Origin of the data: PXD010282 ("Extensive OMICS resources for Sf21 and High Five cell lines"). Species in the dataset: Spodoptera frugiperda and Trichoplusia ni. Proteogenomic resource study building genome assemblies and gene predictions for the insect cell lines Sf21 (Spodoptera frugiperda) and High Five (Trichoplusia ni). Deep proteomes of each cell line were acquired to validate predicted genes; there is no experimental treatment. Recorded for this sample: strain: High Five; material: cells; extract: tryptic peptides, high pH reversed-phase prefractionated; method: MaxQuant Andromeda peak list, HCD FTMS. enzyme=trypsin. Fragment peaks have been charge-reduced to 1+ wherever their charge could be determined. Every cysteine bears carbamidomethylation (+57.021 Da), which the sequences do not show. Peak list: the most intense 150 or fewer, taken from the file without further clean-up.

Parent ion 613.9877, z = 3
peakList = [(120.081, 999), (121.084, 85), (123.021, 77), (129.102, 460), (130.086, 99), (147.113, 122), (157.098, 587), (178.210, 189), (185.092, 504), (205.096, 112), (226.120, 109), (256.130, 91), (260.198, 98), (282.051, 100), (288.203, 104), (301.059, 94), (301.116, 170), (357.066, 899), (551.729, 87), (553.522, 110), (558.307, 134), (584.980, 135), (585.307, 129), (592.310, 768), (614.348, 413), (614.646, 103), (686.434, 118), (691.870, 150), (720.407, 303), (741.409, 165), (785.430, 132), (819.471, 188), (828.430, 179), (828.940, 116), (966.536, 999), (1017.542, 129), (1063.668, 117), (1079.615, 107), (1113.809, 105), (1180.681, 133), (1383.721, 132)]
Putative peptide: SPSSVSDTIFVKPSFNK [99%]
Molecular formula: C83H130N20O27
Monoisotopic mass: 1838.9414 Da
Mass error: -0.1 ppm
Intensity explained: 61%
Bonds covered: 11 of 16
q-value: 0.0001
Order taken from the database: S6-D7, P13-N16
Peak identities: immonium F (120.081); immonium F isotope (121.084); y1-H2O (129.102); y1-NH3 (130.086); y1 (147.113); a2 (157.098); b2 (185.092); y16³⁺ (584.980); y5 (592.310); y12²⁺ (691.870); y6 (720.407); y13²⁺ (741.409); y7 (819.471); y15²⁺ (828.430); y8 (966.536); y9 (1079.615); y10 (1180.681)